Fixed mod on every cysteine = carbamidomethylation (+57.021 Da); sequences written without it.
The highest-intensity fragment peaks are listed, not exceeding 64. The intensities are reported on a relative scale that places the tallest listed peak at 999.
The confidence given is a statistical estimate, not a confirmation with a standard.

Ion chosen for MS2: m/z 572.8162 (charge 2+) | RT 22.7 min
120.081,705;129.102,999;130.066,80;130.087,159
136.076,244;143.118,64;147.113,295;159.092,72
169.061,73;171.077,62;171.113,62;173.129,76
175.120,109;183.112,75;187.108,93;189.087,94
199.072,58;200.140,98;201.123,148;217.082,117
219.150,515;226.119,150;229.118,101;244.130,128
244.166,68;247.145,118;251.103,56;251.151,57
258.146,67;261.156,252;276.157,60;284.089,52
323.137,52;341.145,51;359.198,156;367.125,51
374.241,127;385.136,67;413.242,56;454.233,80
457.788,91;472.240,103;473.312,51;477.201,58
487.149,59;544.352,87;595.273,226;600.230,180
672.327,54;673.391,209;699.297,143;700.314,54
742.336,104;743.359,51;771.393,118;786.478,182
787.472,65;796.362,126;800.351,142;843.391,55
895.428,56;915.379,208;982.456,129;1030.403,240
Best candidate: DDKIEAVLNK, probability 99%
Mods: none | Chemical formula: C49H85N13O18 | Theoretical neutral mass: 1143.6136 Da | Error: +3.7 ppm | Share of listed intensity explained: 35% | Cleavages seen: 8 of 9 | Order not shown by the fragments: none
What each peak is:
y1-H2O 129.102
y1-NH3 130.087
y1 147.113
y2-NH3 244.130
y2 261.156
b3-H2O 341.145
y3 374.241
internal IEAV 413.242
b4-H2O 454.233
y8++ 457.788
b4 472.240
y4 473.312
y5 544.352
b6 672.327
y6 673.391
b7 771.393
y7 786.478

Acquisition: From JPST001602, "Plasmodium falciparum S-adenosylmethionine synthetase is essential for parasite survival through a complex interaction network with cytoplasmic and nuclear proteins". The sample: organism: Plasmodium falciparum; strain: NF54; extract: streptavidin pull-down of biotinylated proteins; method: nanoLC-MS/MS Orbitrap Exploris 480 DDA positive mode. Digestion: trypsin. Fragmented by HCD.